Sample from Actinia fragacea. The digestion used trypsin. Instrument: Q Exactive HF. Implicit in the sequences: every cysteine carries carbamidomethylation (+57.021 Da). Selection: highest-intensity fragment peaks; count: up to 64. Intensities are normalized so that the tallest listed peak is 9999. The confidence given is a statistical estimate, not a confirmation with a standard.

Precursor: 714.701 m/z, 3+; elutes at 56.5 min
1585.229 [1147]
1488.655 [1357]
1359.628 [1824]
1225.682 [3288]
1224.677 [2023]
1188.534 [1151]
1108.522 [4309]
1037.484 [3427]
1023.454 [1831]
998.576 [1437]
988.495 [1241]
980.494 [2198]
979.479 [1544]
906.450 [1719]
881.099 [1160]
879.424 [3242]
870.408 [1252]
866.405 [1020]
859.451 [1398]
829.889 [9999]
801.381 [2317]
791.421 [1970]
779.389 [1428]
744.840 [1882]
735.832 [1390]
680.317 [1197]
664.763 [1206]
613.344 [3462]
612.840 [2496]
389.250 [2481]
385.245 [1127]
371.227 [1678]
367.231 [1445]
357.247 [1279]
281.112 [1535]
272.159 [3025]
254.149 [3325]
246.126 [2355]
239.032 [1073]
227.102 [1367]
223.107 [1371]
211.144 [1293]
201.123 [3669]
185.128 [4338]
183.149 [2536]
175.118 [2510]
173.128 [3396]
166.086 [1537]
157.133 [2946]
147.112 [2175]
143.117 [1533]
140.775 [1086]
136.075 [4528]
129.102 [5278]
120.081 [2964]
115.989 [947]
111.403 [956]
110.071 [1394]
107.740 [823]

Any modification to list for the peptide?
No modifications to list.

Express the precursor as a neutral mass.
The expression (m/z − 1.00728) × 3 evaluates to 2141.081 Da.

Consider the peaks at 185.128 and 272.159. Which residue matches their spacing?
The gap is 87.031, which matches serine (S), residue mass 87.032.

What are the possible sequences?
- IASLVGIEGGHAMDSSLDTLR 0.99

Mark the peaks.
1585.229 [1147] n/a
1488.655 [1357] y14
1359.628 [1824] y13
1225.682 [3288] n/a
1224.677 [2023] n/a
1188.534 [1151] n/a
1108.522 [4309] y10
1037.484 [3427] y9
1023.454 [1831] n/a
998.576 [1437] n/a
988.495 [1241] n/a
980.494 [2198] n/a
979.479 [1544] y19++
906.450 [1719] y8
881.099 [1160] n/a
879.424 [3242] y17++
870.408 [1252] y17-H2O++
866.405 [1020] n/a
859.451 [1398] n/a
829.889 [9999] y16++
801.381 [2317] y15++
791.421 [1970] y7
779.389 [1428] n/a
744.840 [1882] y14++
735.832 [1390] y14-H2O++
680.317 [1197] y13++
664.763 [1206] n/a
613.344 [3462] n/a
612.840 [2496] n/a
389.250 [2481] y3
385.245 [1127] b4
371.227 [1678] int(ASLV)
367.231 [1445] b4-H2O
357.247 [1279] a4
281.112 [1535] n/a
272.159 [3025] b3
254.149 [3325] b3-H2O
246.126 [2355] n/a
239.032 [1073] n/a
227.102 [1367] n/a
223.107 [1371] n/a
211.144 [1293] n/a
201.123 [3669] int(SL)
185.128 [4338] b2
183.149 [2536] n/a
175.118 [2510] y1
173.128 [3396] int(SL-CO)
166.086 [1537] n/a
157.133 [2946] a2
147.112 [2175] n/a
143.117 [1533] n/a
140.775 [1086] n/a
136.075 [4528] n/a
129.102 [5278] n/a
120.081 [2964] n/a
115.989 [947] n/a
111.403 [956] n/a
110.071 [1394] immonium H
107.740 [823] n/a

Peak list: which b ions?
b2, b3 and b4.

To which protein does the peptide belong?
Dipeptidase (LOC116300617, A0A6P8IF81, Actinia tenebrosa), residues 152 to 172.